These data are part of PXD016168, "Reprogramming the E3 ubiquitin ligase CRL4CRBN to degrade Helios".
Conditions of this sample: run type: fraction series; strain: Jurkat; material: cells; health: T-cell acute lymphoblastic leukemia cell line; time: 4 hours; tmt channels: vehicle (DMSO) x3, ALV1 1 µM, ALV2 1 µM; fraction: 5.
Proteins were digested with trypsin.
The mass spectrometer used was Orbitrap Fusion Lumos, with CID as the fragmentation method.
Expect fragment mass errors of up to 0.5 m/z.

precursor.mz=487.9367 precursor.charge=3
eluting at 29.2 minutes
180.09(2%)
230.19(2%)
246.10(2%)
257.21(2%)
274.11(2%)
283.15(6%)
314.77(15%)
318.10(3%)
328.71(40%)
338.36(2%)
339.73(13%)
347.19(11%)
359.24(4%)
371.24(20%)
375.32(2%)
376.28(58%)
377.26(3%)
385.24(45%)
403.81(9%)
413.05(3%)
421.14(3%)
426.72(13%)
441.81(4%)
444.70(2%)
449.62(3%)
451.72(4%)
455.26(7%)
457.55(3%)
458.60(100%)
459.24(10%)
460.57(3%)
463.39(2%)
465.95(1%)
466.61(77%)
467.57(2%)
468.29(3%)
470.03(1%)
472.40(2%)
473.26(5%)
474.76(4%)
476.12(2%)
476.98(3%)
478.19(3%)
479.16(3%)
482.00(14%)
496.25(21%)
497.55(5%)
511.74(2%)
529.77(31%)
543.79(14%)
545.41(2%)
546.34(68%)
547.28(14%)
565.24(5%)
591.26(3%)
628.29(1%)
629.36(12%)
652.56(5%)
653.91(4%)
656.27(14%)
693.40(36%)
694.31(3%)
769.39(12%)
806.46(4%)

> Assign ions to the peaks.
458.60  b5^2+
546.34  y3
376.28  y1
385.24  b4^2+
328.71  b3^2+
693.40  y4
496.25  b2
543.79  b7^2+
547.28  y3 isotope
482.00  precursor-H2O^3+
656.27  b3
769.39  b4
347.19  y4^2+
403.81  y5^2+
806.46  y5
468.29  a2
694.31  y4 isotope
377.26  y1 isotope

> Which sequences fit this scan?
- (tmt)-EHC(cam)LM(ox)GIK(tmt): high